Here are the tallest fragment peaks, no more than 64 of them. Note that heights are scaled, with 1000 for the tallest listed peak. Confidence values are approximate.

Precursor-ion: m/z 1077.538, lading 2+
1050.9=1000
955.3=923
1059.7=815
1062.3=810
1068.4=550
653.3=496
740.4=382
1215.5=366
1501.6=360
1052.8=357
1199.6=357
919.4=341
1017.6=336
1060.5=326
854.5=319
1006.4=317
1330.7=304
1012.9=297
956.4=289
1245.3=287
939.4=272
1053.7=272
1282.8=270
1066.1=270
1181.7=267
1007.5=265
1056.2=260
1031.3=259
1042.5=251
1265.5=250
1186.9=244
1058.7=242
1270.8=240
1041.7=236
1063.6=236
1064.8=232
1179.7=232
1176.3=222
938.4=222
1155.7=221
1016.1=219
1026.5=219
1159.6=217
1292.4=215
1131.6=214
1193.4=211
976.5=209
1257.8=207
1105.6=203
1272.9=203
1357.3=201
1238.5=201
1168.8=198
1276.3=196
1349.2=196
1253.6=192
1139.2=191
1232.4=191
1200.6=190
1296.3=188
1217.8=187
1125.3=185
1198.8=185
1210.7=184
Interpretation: TFIFSDLDFLTNSPAFYR (strong)
Mods: none | Formula: C103H144N22O29 | Theoretical neutral mass: 2153.0470 Da | Explained intensity: 24% | Bonds covered: 6 of 17 | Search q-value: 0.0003 | Measured neutral mass: 2153.061 Da | Residues whose order the peaks leave open: T1-L7, F9-L10, P14-R18
Fragment ions:
m/z 653.3: y5
m/z 740.4: y6
m/z 854.5: y7
m/z 938.4: y8-NH3
m/z 939.4: b8
m/z 955.3: y8
m/z 956.4: y8 iso1
m/z 1199.6: b10
m/z 1200.6: b10 iso1
m/z 1215.5: y10
m/z 1330.7: y11
m/z 1501.6: b13

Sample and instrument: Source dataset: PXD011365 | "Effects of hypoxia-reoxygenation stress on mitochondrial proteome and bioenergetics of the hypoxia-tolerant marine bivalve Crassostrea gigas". Organism of origin: Magallana gigas. Conditions of this sample: material: gill mitochondria; extract: phosphoprotein-enriched mitochondrial proteins. Protease: trypsin. Expect fragment mass errors of up to 0.5 m/z.